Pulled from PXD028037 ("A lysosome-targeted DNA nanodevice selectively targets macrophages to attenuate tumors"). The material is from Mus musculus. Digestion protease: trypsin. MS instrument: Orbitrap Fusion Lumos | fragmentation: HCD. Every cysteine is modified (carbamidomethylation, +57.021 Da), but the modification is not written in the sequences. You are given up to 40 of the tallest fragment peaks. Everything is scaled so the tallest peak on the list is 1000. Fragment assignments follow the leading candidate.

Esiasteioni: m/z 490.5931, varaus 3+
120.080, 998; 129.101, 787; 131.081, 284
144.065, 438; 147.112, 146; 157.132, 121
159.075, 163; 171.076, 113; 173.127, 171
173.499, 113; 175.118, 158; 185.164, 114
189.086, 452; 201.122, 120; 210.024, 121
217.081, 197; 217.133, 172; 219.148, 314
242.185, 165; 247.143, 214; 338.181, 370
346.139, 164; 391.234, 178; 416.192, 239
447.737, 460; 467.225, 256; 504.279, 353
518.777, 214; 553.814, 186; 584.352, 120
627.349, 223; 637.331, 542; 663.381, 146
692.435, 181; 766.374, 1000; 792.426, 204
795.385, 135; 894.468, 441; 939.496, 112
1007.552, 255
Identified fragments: 175.12 (y(1) +R); 338.18 (y(2) +Y); 467.23 (y(3) +E); 637.33 (y(5) +GI); 766.37 (y(6) +E); 894.47 (y(7) +K); 447.74 (y(7)(2+)); 1007.55 (y(8) +L); 504.28 (y(8)(2+)); 553.81 (y(9)(2+) +V); 627.35 (y(10)(2+) +F); 217.08 (b(2) +DT); 346.14 (b(3)-H2O); 189.09 (a(2)); 219.15 (internal-FV-CO); 242.19 (internal-LK); 247.14 (internal-FV); 120.08 (immonium F)
Call: DTFVLKEGIEYR (prob. 99%)
Monoisotopic mass: 1468.7562 Da
Mass error: +0.9 ppm
Explained intensity: 61%
Source protein: Rho GDP-dissociation inhibitor 2 (Arhgdib, Q61599)
Taxon: Mus musculus
Measured neutral mass: 1468.757 Da
Residues whose order the peaks leave open: D1-T2, G8-I9